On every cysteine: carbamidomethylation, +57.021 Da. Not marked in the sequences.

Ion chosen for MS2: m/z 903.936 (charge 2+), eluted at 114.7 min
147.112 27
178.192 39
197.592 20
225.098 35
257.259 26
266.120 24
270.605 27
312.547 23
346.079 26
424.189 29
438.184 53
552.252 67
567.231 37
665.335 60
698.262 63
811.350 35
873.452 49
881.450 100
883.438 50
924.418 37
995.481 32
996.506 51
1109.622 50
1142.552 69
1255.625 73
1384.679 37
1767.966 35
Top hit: AQSHQLFAIIMECMK
ID confidence: 0.99
Other contenders: nothing close
Modifications: only the fixed ones
Calculated mass: 1805.8627 Da
Explained intensity: 65%
Bonds covered: 10 of 14
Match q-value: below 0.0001
From protein: Transient receptor potential cation channel subfamily M member 1 (TRPM1, Q7Z4N2)
Protein's organism: Homo sapiens
Fragment annotation: [(147.112, "y1"), (225.098, "internal-SH"), (424.189, "b4"), (438.184, "y3"), (552.252, "b5"), (567.231, "y4"), (665.335, "b6"), (698.262, "y5"), (811.350, "y6"), (883.438, "b8"), (924.418, "y7"), (995.481, "y8"), (996.506, "b9"), (1109.622, "b10"), (1142.552, "y9"), (1255.625, "y10")]

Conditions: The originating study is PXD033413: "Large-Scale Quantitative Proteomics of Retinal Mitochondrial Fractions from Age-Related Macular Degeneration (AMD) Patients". Organism: Homo sapiens. Label-free quantitative proteomics of organelle (mitochondria)-enriched fractions of retinal pigment epithelium from human donor eyes, comparing donors without AMD (Minnesota Grading System stage 1) with donors with early AMD (stage 2). The aim is to find dysregulation of the RPE mitochondrial proteome during the transition from healthy aging to early AMD. Recorded for this sample: material: retinal pigment epithelium, organelle-enriched fraction; clinical group: early AMD (Minnesota Grading System stage 2). The proteins were cleaved with trypsin. The mass spectrometer used for acquisition was Orbitrap Fusion Lumos.